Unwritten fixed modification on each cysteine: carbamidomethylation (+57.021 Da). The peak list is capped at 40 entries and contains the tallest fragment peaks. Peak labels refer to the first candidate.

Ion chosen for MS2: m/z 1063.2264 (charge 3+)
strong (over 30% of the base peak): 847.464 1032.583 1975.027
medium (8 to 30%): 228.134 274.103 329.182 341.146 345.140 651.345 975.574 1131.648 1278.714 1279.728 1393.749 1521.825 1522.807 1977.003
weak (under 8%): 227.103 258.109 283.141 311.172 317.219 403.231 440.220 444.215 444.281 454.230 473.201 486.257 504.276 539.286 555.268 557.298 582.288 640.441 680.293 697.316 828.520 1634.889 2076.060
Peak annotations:
  403.23 y3
  504.28 y4
  651.35 y5
  847.46 y7
  975.57 y8
  1032.58 y9
  1131.65 y10
  1278.71 y11
  1393.75 y12
  1521.83 y13
  1634.89 y14
  1975.03 y17
  2076.06 y18
  486.26 b5
  557.30 b6
  539.29 b6-H2O
  227.10 PE internal
  228.13 VQ internal
  258.11 GEA internal
  274.10 SGE internal
  311.17 QTV-H2O internal
  329.18 QTV internal
  341.15 PEN internal
  345.14 SGEA internal
  454.23 PENL internal
  582.29 PENLQ internal
  697.32 PENLQD internal
  1279.73 y11 iso1
Top hit: IVSGEAQTVQVTPENLQDFVGKPVFTVER (confidence 99%)
Modified residues: none
Chemical formula: C142H227N37O46
Theoretical neutral mass: 3186.6561 Da
Matched intensity: 87%
Bonds covered: 15 of 28
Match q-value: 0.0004
Observed mass: 3186.657 Da

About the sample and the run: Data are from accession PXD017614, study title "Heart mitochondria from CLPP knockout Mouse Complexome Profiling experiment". Species of origin: Mus musculus. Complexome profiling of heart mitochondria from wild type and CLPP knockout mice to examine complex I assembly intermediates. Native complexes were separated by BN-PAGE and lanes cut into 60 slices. Cleavage enzyme: trypsin. Spectra from Q Exactive. The peak lists were processed by MaxQuant, which moves fragments of known charge to their 1+ m/z.